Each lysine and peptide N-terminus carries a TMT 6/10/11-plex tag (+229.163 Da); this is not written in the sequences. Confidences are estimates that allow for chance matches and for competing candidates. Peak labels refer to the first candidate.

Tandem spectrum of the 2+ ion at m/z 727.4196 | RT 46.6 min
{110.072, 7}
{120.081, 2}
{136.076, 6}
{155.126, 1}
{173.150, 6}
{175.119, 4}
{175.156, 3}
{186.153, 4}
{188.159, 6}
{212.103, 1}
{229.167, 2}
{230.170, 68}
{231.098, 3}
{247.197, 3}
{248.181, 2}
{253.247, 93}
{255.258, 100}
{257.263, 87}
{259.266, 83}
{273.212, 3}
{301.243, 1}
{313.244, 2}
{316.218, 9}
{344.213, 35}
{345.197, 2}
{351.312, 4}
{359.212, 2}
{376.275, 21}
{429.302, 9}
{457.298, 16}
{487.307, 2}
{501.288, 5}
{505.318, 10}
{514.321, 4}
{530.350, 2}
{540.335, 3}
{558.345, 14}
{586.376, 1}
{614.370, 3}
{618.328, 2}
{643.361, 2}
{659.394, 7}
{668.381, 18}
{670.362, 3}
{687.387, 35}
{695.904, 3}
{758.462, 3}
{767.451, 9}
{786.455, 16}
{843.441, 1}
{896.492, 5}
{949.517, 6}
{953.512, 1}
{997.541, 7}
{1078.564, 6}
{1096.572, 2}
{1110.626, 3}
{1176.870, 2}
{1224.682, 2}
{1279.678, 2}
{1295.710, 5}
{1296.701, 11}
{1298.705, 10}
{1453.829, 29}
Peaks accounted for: 376.275 is y1 +K | 505.318 is y2 +E | 668.381 is y3 +Y | 767.451 is y4 +V | 896.492 is y5 +E | 997.541 is y6 +T | 1110.626 is y7 +L | 344.213 is b1 +N | 457.298 is b2 +L | 558.345 is b3 +T | 687.387 is b4 +E | 786.455 is b5 +V | 949.517 is b6 +Y | 1078.564 is b7 +E | 487.307 is y2-H2O | 540.335 is b3-H2O | 670.362 is b4-NH3 | 316.218 is a1 | 429.302 is a2 | 530.350 is a3 | 659.394 is a4 | 758.462 is a5 | 1453.829 is precursor | 136.076 is imm(Y) | 230.170 is cleaved tag
Ranking:
  NLTEVYEK	0.99
Mods: only the fixed ones
Theoretical neutral mass: 1452.8230 Da
Error: +1.1 ppm
Explained intensity: 42%
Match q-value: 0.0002
Protein's organism: Pisum sativum

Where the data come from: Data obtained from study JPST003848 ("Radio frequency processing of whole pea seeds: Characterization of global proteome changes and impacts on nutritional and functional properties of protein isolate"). The sample was taken from Lathyrus oleraceus subsp. oleraceus. Conditions of this sample: material: seed protein isolate. The proteins were cleaved with trypsin. MS/MS acquired on Q Exactive.